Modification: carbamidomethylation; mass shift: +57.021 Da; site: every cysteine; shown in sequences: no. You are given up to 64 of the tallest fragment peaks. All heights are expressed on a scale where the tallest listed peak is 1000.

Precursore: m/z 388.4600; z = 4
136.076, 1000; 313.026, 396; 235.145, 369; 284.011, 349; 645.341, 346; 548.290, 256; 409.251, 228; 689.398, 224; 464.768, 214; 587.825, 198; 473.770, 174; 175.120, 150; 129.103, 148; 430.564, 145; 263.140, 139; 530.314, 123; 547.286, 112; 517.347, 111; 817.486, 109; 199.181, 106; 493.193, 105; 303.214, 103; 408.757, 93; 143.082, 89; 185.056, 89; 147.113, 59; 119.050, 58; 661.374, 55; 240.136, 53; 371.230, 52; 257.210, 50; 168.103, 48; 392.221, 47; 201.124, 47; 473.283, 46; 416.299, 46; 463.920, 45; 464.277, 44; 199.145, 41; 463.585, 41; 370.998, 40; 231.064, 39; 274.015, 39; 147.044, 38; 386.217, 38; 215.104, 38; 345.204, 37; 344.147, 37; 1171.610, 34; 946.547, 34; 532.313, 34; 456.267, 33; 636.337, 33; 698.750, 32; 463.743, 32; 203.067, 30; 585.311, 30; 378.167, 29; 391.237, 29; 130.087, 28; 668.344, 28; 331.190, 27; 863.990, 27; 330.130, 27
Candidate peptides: {"YVDDIQKGN(deam)TIKR": "98%"}
Modifications: deamidation on N9; Chemical formula: C67H111N19O23; Calculated monoisotopic mass: 1549.8100 Da; Error: +0.6 ppm; Bonds covered: 10 of 12; Measured neutral mass: 1549.811 Da
Identified fragments: imm Y 136.08, y(1) 175.12, internal DD-CO 203.07, internal VD 215.10, internal DD 231.06, a(2) 235.15, b(2) 263.14, y(2) 303.21, internal VDD 330.13, internal DDI 344.15, y(6) 2+ 345.20, b(3) 378.17, y(7) 2+ 409.25, y(3) 416.30, y(8)-H2O 2+ 464.28, y(8)-NH3 2+ 464.77, y(8) 2+ 473.28, b(4) 493.19, y(4) 517.35, y(11)-NH3 2+ 636.34, y(6) 689.40, y(7) 817.49

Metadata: Sample source (organism): Homo sapiens. Digestion was done with trypsin. Fragmentation technique: HCD.